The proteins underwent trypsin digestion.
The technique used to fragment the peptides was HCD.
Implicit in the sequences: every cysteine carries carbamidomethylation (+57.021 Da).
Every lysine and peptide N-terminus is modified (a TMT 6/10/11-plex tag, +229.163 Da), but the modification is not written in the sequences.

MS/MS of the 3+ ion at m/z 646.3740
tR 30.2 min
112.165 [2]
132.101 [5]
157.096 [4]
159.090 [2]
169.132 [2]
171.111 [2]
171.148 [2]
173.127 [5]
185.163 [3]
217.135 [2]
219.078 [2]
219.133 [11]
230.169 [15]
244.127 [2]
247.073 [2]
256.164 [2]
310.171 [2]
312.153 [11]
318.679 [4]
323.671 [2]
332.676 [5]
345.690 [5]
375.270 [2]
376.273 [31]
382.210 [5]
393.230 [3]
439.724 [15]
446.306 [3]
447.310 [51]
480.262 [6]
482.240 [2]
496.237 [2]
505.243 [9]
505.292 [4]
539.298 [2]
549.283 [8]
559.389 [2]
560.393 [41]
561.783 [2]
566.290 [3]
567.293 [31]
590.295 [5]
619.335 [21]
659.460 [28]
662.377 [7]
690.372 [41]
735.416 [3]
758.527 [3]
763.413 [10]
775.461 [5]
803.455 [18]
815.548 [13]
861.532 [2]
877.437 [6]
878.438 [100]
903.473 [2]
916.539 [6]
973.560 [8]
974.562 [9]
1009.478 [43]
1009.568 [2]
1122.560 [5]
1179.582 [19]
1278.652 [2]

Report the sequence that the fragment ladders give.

Precursor (3+) at m/z 646.3740: neutral mass 1936.100 Da.

y series from the C-terminal end, starting value H2O + H+ (19.018):
y1 376.273: +357.255 = K(+229.16)
y2 447.310: +71.037 = A
y3 560.393: +113.083 = L/I
y4 659.460: +99.067 = V
y5 758.527: +99.067 = V
y6 815.548: +57.021 = G
Gap between the last y ion and the whole peptide (MH+): 1121.56 = residues not identified by this step

Start at 1.007 (a proton) and follow the b series from the N-terminus:
b1 393.230: +392.223 = Y with the terminal +229.16
b2 480.262: +87.032 = S
b3 567.293: +87.031 = S
b5 763.413: +196.120 = a gap that may be P + V (this step gives no order)
b6 878.438: +115.025 = D
b7 1009.478: +131.040 = M
b8 1122.560: +113.082 = L/I
b9 1179.582: +57.022 = G
b10 1278.652: +99.070 = V

Sequence with mass gaps: YSS<196.120>DMLGVVLAK. Each L may be isoleucine.

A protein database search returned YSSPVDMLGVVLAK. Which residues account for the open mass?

Gap 196.120 -> PV (196.121)
The whole peptide comes to 1936.111 Da, against 1936.100 measured.

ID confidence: 99%
Fragment matches:
376.27  y1
447.31  y2
560.39  y3
659.46  y4
758.53  y5
815.55  y6
393.23  b1
480.26  b2
567.29  b3
763.41  b5
878.44  b6
1009.48  b7
1122.56  b8
1179.58  b9
1278.65  b10
549.28  b3-H2O
539.30  a3
735.42  a5
157.10  internal GV
171.11  internal LG
219.08  internal DM-CO
247.07  internal DM
256.16  internal GVV
312.15  internal PVD
230.17  tag ion